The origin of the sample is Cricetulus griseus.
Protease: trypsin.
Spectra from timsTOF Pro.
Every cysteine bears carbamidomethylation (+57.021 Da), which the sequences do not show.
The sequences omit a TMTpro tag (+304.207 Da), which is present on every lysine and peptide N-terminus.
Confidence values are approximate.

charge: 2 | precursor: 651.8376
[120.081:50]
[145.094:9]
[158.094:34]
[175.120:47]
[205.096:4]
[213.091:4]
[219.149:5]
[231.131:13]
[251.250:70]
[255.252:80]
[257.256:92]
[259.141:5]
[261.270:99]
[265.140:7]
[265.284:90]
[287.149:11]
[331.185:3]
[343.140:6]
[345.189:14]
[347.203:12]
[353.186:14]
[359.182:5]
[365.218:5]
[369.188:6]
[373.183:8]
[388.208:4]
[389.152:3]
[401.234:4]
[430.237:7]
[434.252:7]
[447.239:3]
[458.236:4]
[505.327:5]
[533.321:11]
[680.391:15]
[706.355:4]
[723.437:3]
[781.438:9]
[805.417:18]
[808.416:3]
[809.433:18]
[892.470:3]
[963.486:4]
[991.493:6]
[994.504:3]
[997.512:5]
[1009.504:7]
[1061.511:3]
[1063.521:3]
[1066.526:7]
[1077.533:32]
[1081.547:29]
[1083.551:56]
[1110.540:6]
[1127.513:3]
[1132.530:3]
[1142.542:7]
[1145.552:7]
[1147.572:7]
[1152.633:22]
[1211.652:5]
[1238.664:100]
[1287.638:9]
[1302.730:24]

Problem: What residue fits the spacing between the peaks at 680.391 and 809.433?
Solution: The peaks are 129.042 apart, matching glutamate (E) with residue mass 129.043.

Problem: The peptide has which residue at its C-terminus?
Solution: Arginine (R)

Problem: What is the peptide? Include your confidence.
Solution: EVFEM[Oxidation]ATR, 0.99

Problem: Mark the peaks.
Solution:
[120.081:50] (immonium F)
[145.094:9] (n/a)
[158.094:34] (y1-NH3)
[175.120:47] (y1)
[205.096:4] (n/a)
[213.091:4] (n/a)
[219.149:5] (n/a)
[231.131:13] (n/a)
[251.250:70] (n/a)
[255.252:80] (n/a)
[257.256:92] (n/a)
[259.141:5] (y2-NH3)
[261.270:99] (n/a)
[265.140:7] (n/a)
[265.284:90] (n/a)
[287.149:11] (n/a)
[331.185:3] (n/a)
[343.140:6] (n/a)
[345.189:14] (n/a)
[347.203:12] (y3)
[353.186:14] (n/a)
[359.182:5] (n/a)
[365.218:5] (n/a)
[369.188:6] (n/a)
[373.183:8] (n/a)
[388.208:4] (n/a)
[389.152:3] (n/a)
[401.234:4] (n/a)
[430.237:7] (y4-CH4SO)
[434.252:7] (b1)
[447.239:3] (n/a)
[458.236:4] (n/a)
[505.327:5] (a2)
[533.321:11] (b2)
[680.391:15] (b3)
[706.355:4] (n/a)
[723.437:3] (n/a)
[781.438:9] (a4)
[805.417:18] (y7-CH4SO)
[808.416:3] (n/a)
[809.433:18] (b4)
[892.470:3] (b5-CH4SO)
[963.486:4] (n/a)
[991.493:6] (n/a)
[994.504:3] (n/a)
[997.512:5] (n/a)
[1009.504:7] (b6-H2O)
[1061.511:3] (n/a)
[1063.521:3] (n/a)
[1066.526:7] (n/a)
[1077.533:32] (n/a)
[1081.547:29] (n/a)
[1083.551:56] (n/a)
[1110.540:6] (b7-H2O)
[1127.513:3] (n/a)
[1132.530:3] (n/a)
[1142.542:7] (n/a)
[1145.552:7] (n/a)
[1147.572:7] (n/a)
[1152.633:22] (n/a)
[1211.652:5] (n/a)
[1238.664:100] (n/a)
[1287.638:9] (n/a)
[1302.730:24] (n/a)

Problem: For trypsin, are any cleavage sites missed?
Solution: It has none.

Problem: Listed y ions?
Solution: y1 and y3.

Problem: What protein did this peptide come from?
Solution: Transforming protein RhoA-like protein (H671_4g12612, A0A061I739), residues 194 to 201; the same sequence is also encoded elsewhere (other genes: 2).